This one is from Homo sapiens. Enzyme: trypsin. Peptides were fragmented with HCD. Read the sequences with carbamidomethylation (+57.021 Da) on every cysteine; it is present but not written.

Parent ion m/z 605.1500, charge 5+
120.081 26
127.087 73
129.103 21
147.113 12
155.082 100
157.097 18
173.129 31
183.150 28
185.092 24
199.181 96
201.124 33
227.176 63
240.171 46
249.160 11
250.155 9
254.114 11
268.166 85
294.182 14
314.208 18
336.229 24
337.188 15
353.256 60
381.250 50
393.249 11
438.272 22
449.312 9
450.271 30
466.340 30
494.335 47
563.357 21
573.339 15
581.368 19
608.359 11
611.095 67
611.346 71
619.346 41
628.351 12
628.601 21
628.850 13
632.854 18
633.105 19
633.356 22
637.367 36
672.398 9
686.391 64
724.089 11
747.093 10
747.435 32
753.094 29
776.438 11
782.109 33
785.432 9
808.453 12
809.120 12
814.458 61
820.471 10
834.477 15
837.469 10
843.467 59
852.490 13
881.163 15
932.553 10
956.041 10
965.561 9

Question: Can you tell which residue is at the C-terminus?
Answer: It is lysine (K).

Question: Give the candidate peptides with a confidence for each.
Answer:
1. GPILLSPSSLFSALHREVIEKKPEVFK, probability 99%

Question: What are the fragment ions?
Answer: b2 155.082, internal IL-CO 199.181, b3 268.166, a2 127.087, y17+++ 686.391, internal IL 227.176, y21+++ 814.458, a4 353.256, y22+++ 843.467, b4 381.250, b5 494.335, a3 240.171, y5 619.346, y16+++ 637.367, y20+++ 782.109, internal LS 201.124, y6 747.435, internal LS-CO 173.129, a5 466.340, y19+++ 753.094, imm F 120.081, internal SP 185.092, y7++ 438.272, b6-H2O 563.357, y1-H2O 129.103, b6 581.368, internal LLS 314.208, internal SP-CO 157.097, y23+++ 881.163, b9-H2O 834.477, y2 294.182, b9 852.490, y1 147.113, y18+++ 724.089, y3 393.249, y15+++ 608.359, b3-H2O 250.155, b10 965.561

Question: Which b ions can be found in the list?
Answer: b2, b3, b4, b5, b6, b9 and b10.